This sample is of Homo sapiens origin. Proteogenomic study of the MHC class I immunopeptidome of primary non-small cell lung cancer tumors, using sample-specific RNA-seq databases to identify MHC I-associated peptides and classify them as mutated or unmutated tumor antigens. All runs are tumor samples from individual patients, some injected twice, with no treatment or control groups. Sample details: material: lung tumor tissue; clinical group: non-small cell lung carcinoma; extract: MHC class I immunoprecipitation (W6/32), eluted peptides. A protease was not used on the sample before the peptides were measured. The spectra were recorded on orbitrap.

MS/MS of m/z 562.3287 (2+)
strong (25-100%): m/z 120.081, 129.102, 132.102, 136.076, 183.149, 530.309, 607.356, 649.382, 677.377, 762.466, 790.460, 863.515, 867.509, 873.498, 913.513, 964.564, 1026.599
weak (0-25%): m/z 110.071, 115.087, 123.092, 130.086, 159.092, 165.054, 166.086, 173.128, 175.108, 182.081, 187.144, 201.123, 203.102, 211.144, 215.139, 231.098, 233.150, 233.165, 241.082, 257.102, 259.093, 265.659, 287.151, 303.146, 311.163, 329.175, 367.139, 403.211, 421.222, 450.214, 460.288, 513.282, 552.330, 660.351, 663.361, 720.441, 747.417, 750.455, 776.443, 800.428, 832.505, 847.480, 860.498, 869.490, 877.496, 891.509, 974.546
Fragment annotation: 132.102 (y1), 233.150 (y2), 750.455 (y6), 913.513 (y7), 1026.599 (y8), 211.144 (b2), 530.309 (b4), 265.659 (b4(2+)), 677.377 (b5), 790.460 (b6), 891.509 (b7), 215.139 (y2-18), 513.282 (b4-17), 660.351 (b5-17), 873.498 (b7-18), 974.546 (b8-18), 183.149 (a2), 649.382 (a5), 762.466 (a6), 863.515 (a7), 175.108 (int(TT-28)), 203.102 (int(TT)), 120.081 (Imm-F), 136.076 (Imm-Y)
Potential peptides: {"PLYRFITTI": "very strong"}
Chemical formula: C55H86N12O13 | Monoisotopic mass: 1122.6437 Da | Error: -0.8 ppm | Explained intensity: 62% | Bond coverage: 8 of 8 | Source protein: Endoplasmic reticulum-Golgi intermediate compartment protein 1 (ERGIC1, Q969X5) | Protein positions: 248-256 | Taxon: Homo sapiens | Precursor neutral mass: 1122.643 Da | Residues the ladder does not order: none